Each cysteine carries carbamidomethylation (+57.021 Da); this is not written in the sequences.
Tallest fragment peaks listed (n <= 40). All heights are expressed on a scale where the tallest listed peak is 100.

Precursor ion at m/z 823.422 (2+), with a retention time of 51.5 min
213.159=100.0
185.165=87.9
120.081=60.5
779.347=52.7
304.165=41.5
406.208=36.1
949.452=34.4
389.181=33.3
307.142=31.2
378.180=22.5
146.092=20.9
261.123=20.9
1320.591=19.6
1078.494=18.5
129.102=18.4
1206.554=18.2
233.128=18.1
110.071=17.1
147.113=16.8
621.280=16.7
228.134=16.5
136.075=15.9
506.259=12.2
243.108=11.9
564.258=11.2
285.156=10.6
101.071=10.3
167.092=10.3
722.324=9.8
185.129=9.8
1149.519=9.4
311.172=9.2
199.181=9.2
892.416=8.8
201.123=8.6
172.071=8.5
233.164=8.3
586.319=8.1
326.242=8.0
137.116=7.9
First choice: VLINGAEGIGTGWACK, 0.99
Elemental formula: C72H116N20O22S | Bond coverage: 12 of 15 | Taxon: Homo sapiens | Neutral mass: 1644.829 Da
Marked peaks:
213.159=100.0 [b2]
185.165=87.9 [a2]
120.081=60.5 [?]
779.347=52.7 [y7]
304.165=41.5 [?]
406.208=36.1 [?]
949.452=34.4 [y9]
389.181=33.3 [?]
307.142=31.2 [y2]
378.180=22.5 [y3]
146.092=20.9 [?]
261.123=20.9 [?]
1320.591=19.6 [y13]
1078.494=18.5 [y10]
129.102=18.4 [y1-H2O]
1206.554=18.2 [y12]
233.128=18.1 [?]
110.071=17.1 [?]
147.113=16.8 [y1]
621.280=16.7 [y5]
228.134=16.5 [internal-IN]
136.075=15.9 [?]
506.259=12.2 [?]
243.108=11.9 [internal-NGA]
564.258=11.2 [y4]
285.156=10.6 [internal-ING]
101.071=10.3 [?]
167.092=10.3 [?]
722.324=9.8 [y6]
185.129=9.8 [?]
1149.519=9.4 [?]
311.172=9.2 [?]
199.181=9.2 [?]
892.416=8.8 [?]
201.123=8.6 [?]
172.071=8.5 [internal-NG]
233.164=8.3 [?]
586.319=8.1 [?]
326.242=8.0 [b3]
137.116=7.9 [?]

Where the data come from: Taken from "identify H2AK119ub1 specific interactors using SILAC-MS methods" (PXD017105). The sample derives from Homo sapiens. Experimental condition: strain: HEK293T; material: nuclear extract pull-down; extract: mononucleosome pull-down, in-gel digest; bait: H2AK119ub1 mononucleosome and unmodified H2A mononucleosome mixed. Proteolysis was carried out with trypsin. For these measurements the instrument was Q Exactive and fragmentation was done by HCD.